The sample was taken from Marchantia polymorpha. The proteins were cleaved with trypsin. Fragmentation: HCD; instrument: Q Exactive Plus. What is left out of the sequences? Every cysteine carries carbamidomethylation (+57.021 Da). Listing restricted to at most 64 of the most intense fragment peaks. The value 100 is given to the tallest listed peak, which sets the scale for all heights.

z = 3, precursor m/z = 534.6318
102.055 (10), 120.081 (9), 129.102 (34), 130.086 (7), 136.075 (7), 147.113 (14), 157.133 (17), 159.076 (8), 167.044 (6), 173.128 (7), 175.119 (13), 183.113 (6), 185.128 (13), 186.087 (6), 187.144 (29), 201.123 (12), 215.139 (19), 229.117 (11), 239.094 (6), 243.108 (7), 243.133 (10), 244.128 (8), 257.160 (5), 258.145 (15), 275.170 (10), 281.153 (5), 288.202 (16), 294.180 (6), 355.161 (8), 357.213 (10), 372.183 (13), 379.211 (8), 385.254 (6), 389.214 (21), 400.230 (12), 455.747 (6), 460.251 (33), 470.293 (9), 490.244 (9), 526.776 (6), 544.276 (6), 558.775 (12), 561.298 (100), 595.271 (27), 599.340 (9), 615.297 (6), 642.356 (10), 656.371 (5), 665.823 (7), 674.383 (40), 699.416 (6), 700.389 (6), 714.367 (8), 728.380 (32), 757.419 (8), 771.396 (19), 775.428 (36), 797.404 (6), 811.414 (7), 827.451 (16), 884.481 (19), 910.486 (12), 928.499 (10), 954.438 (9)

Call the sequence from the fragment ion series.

The precursor ion at m/z 534.6318 carries charge 3+, so its neutral mass is 1600.874 Da.

Start at 19.018 (water plus a proton) and follow the y series from the C-terminus:
y1 147.113: +128.095 = K
y2 275.170: +128.057 = Q
y3 389.214: +114.044 = N
y4 460.251: +71.037 = A
y5 561.298: +101.047 = T
y6 674.383: +113.085 = L/I
y7 775.428: +101.045 = T
Interval from the last y ion to the full peptide (MH+): 826.45 = an unassigned stretch

b ladder (N-terminus first), start = proton (1.007):
b2 229.117: +228.110 = perhaps D + L/I, or E + V, or M + P (order unknown)
b3 357.213: +128.096 = K
b4 470.293: +113.080 = L/I
b5 599.340: +129.047 = E
b6 728.380: +129.040 = E
b7 827.451: +99.071 = V
b8 928.499: +101.048 = T

From these steps alone: <gap 228.110>KLEEVTLTANQK. Mass does not tell L from I, so L stands for either.

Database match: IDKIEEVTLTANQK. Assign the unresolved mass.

- ID: calculated 228.111, observed 228.110
The whole peptide comes to 1600.867 Da, against 1600.874 measured.

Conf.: firm
Ion assignments: 102.055 is Imm-E, 129.102 is y(1)-H2O, 130.086 is y(1)-NH3, 147.113 is y(1), 186.087 is internal AN, 187.144 is internal TL-CO, 201.123 is a(2), 215.139 is internal TL, 229.117 is b(2), 243.108 is internal NQ, 243.133 is internal IE, 244.128 is internal DK, 257.160 is y(2)-H2O, 258.145 is y(2)-NH3, 275.170 is y(2), 281.153 is y(5)++, 357.213 is b(3), 372.183 is y(3)-NH3, 379.211 is y(7)-H2O++, 389.214 is y(3), 455.747 is b(8)-H2O++, 460.251 is y(4), 470.293 is b(4), 544.276 is y(5)-NH3, 561.298 is y(5), 599.340 is b(5), 656.371 is y(6)-H2O, 674.383 is y(6), 700.389 is a(6), 728.380 is b(6), 757.419 is y(7)-H2O, 775.428 is y(7), 827.451 is b(7), 910.486 is b(8)-H2O, 928.499 is b(8)